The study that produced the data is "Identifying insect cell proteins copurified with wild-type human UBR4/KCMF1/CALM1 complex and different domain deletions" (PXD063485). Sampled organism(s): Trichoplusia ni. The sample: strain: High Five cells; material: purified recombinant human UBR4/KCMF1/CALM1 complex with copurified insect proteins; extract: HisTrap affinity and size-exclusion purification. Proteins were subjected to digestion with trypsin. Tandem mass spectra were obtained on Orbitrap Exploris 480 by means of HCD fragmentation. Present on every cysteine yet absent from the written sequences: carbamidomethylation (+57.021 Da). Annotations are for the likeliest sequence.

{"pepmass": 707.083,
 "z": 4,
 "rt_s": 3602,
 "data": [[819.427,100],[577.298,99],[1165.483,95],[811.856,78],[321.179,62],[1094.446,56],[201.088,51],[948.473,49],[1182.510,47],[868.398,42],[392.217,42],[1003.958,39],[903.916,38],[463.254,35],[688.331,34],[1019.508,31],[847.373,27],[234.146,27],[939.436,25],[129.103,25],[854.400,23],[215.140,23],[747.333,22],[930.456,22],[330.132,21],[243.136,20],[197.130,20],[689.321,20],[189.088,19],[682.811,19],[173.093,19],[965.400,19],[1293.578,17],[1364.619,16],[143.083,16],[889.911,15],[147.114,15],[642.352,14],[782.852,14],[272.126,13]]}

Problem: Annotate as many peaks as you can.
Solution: 819.43 (y8), 577.30 (y6), 1165.48 (b10), 811.86 (b14 2+), 321.18 (y3), 1094.45 (b9), 201.09 (internal AE), 948.47 (y9), 868.40 (b15 2+), 392.22 (y4), 1003.96 (b18 2+), 903.92 (b16 2+), 463.25 (y5), 688.33 (y7-H2O), 1019.51 (y10), 234.15 (y2), 939.44 (b17 2+), 129.10 (y1-H2O), 215.14 (internal EI-CO), 747.33 (b13 2+), 930.46 (y9-H2O), 330.13 (internal AEE), 243.14 (internal EI), 689.32 (y7-NH3), 189.09 (a2), 682.81 (b12 2+), 173.09 (internal AE-CO), 965.40 (b8), 1293.58 (b11), 1364.62 (b12), 143.08 (internal AA), 147.11 (y1), 272.13 (internal AEA)

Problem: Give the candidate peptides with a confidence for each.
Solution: DTQDYRDAEAKAEEIAAEIENAASSK (almost certain, 99%)

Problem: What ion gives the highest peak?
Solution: The peak at m/z 819.427 comes from y8, that is, the last 8 residues (IENAASSK), charge 1+.